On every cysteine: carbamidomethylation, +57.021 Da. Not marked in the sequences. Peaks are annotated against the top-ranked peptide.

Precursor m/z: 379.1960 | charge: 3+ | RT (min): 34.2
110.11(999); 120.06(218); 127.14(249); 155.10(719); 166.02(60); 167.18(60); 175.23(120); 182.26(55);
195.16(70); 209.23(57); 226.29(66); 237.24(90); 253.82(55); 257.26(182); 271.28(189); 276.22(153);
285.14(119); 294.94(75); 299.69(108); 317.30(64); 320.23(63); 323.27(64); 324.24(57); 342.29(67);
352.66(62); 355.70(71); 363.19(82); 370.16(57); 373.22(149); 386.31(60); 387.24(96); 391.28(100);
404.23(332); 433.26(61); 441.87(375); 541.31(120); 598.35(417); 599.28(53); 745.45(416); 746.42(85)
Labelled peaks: 175.23 y1+ +R, 276.22 y2+ +T, 404.23 y3+ +Q, 541.31 y4+ +H, 271.28 y4++, 598.35 y5+ +G, 299.69 y5++, 745.45 y6+ +F, 441.87 y7++ +H, 155.10 b2+ +[Delta:H(2)C(2)]-AG, 391.28 b4+ +VH, 386.31 y3-H2O+, 387.24 y3-NH3+, 127.14 a2+, 226.29 a3+, 363.19 a4+, 110.11 immonium H, 120.06 immonium F, 599.28 y5+ isotope, 746.42 y6+ isotope
Rank 1: [Delta:H(2)C(2)]-AGVHFGHQTR
Confidence in the match: 85%
Other possibilities: other (confidence 15%)
Mods: an acetaldehyde adduct on the N-terminus
Monoisotopic mass: 1134.5683 Da
Explained intensity: 76%
Cleavages seen: 8 of 9
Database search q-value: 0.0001
Measured neutral mass: 1134.566 Da
Residues whose order the peaks leave open: A1-G2

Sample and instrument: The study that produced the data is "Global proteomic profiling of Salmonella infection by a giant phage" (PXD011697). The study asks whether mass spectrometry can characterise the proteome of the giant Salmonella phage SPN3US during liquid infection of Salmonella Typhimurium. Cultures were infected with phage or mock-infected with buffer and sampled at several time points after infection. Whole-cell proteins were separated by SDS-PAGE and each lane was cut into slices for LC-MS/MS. Sample conditions: organism: Salmonella enterica serovar Typhimurium; material: cells; medium: M9CA medium with glucose. The protein sample was treated with trypsin for digestion. Data acquired on Orbitrap Fusion Lumos. The fragment scans are low resolution (about ±0.5 m/z).